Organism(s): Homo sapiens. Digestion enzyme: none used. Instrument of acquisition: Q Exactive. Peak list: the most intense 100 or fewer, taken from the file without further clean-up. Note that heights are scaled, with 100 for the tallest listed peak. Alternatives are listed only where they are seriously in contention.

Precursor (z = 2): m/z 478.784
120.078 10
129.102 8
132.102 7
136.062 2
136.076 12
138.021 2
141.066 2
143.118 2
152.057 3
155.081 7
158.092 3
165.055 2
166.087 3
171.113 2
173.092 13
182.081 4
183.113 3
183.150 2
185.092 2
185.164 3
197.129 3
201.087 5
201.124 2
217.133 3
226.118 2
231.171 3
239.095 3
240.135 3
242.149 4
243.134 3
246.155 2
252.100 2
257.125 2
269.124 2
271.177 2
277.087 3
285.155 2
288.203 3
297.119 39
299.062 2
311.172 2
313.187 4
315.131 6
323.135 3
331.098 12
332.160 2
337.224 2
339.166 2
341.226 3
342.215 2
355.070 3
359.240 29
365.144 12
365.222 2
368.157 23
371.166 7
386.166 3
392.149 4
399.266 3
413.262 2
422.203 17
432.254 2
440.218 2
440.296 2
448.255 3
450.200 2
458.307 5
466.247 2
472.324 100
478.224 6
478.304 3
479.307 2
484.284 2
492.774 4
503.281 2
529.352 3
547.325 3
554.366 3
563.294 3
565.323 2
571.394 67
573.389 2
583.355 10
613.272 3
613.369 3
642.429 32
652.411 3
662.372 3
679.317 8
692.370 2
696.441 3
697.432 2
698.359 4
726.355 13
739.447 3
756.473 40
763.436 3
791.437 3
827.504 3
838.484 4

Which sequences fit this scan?
EANAVLARL - confident, 99%

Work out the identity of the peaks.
[(132.102, "y1"), (143.118, "internal AV-CO"), (171.113, "internal AV"), (173.092, "a2"), (201.087, "b2"), (257.125, "internal ANA"), (271.177, "y2-NH3"), (285.155, "internal NAV"), (288.203, "y2"), (297.119, "b3-H2O"), (315.131, "b3"), (342.215, "y3-NH3"), (359.240, "y3"), (368.157, "b4-H2O"), (386.166, "b4"), (440.296, "internal VLAR"), (472.324, "y4"), (554.366, "y5-NH3"), (571.394, "y5"), (642.429, "y6"), (739.447, "y7-NH3"), (756.473, "y7"), (827.504, "y8")]

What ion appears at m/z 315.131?
At m/z 315.131: b3, corresponding to the first 3 residues (EAN), charge 1+.

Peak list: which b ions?
b2, b3 and b4.